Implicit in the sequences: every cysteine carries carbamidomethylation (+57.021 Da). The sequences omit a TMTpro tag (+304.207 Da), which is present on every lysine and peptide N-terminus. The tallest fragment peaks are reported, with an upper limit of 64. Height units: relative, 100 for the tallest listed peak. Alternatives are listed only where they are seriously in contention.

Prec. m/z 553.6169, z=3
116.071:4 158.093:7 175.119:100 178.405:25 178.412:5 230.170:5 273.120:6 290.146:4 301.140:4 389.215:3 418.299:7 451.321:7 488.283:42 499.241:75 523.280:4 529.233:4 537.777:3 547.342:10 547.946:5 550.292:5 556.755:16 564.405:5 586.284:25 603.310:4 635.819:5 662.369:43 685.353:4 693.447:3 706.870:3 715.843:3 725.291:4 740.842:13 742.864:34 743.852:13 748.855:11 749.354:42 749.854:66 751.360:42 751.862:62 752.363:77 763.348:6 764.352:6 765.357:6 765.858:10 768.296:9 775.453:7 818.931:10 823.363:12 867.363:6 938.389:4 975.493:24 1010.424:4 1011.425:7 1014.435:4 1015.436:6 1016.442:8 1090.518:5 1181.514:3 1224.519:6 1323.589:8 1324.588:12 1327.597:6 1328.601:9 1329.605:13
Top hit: not identified
Precursor neutral mass: 1657.829 Da

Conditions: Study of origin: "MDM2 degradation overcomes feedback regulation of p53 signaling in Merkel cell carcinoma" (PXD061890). Organism: Homo sapiens. The proteins had been digested by trypsin. The instrument was Orbitrap Fusion Lumos, and the fragmentation method was HCD.